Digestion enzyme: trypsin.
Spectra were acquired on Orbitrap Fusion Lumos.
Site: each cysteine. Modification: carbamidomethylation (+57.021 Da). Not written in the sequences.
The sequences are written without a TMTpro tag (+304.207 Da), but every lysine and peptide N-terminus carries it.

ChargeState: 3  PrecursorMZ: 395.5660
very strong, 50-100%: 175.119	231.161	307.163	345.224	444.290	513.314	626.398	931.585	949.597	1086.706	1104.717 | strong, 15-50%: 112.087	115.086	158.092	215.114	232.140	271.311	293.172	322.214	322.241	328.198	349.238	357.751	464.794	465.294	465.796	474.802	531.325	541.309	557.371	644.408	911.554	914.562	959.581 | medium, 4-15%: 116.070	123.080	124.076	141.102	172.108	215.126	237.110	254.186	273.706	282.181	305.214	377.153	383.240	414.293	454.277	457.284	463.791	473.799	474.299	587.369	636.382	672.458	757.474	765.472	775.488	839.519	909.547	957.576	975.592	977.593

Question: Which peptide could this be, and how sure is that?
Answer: RLS[Phospho]VLGR - 95%

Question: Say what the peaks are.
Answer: y6-H3PO4 626.398, y4 444.290, y3 345.224, y5-H3PO4 513.314, y1 175.119, b1++ 231.161, b3-H3PO4++ 322.214, y2-NH3 215.114, y1-NH3 158.092, y2 232.140, immonium R-NH3 112.087, b2-NH3 557.371, y3-NH3 328.198, whole tag 305.214

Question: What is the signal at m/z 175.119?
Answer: What appears at m/z 175.119 is y1, namely the last residue (R), charge 1+.

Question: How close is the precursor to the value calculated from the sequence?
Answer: Computed m/z 395.5660, giving -0.1 ppm error.

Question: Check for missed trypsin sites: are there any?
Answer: The missed-cleavage count is 1, with no cut after R1.